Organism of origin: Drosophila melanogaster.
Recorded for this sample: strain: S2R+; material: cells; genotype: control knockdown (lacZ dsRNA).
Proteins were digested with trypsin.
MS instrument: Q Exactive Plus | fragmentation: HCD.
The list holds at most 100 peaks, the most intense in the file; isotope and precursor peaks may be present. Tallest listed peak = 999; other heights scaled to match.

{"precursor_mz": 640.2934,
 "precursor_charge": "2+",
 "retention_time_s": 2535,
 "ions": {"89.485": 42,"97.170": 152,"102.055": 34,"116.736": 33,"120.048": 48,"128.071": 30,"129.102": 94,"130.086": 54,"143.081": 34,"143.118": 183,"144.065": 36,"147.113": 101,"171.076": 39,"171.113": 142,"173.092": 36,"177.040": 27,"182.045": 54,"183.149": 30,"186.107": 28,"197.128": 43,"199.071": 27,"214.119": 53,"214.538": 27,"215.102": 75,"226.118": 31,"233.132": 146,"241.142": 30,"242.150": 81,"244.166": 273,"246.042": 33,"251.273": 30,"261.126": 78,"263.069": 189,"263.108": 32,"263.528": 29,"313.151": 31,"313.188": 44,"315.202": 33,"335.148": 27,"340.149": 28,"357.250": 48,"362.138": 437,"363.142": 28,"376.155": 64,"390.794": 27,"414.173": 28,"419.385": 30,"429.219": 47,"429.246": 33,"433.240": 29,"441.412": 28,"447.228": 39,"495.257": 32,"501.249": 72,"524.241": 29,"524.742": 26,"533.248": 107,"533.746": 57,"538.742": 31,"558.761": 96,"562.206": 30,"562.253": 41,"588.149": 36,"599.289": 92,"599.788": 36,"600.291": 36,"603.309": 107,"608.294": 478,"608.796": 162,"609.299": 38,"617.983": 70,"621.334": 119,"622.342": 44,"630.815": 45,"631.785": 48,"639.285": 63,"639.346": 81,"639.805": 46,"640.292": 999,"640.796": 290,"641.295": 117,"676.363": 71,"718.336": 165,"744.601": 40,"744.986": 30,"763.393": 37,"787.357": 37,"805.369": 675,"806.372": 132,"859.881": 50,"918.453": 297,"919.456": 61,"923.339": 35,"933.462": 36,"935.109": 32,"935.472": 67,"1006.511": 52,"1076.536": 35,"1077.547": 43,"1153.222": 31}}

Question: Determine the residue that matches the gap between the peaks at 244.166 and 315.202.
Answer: The peaks are 71.036 apart, matching alanine (A) with residue mass 71.037.

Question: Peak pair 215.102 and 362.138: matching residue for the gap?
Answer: Observed difference: 147.036. Matching residue: methionine (M) with oxidation. Residue mass: 147.035.

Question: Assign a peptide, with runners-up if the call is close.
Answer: VDM(ox)LSDSSNAPK, probability 99%

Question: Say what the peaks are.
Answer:
mz,ion
640.292,precursor++
805.369,y8
608.294,precursor-CH4SO++
362.138,b3
918.453,y9
640.796,precursor++ isotope
244.166,y2
718.336,y7
608.796,precursor-CH4SO++ isotope
806.372,y8 isotope
641.295,precursor++ 2nd isotope
533.248,y10++
603.309,y6
147.113,y1
129.102,y1-H2O
215.102,b2
501.249,y10-CH4SO++
376.155,internal-DM(ox)L
919.456,y9 isotope
533.746,y10++ isotope
130.086,y1-NH3
631.785,precursor-NH3++
562.253,b5
609.299,precursor-CH4SO++ 2nd isotope
787.357,y8-H2O
429.246,y4
315.202,y3
524.241,y10-H2O++
363.142,b3 isotope
524.742,y10-H2O++ isotope

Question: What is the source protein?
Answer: Not1, isoform H (Not1, A0A0B4LEZ3), residues 2276 to 2287 (shared; other genes: 1).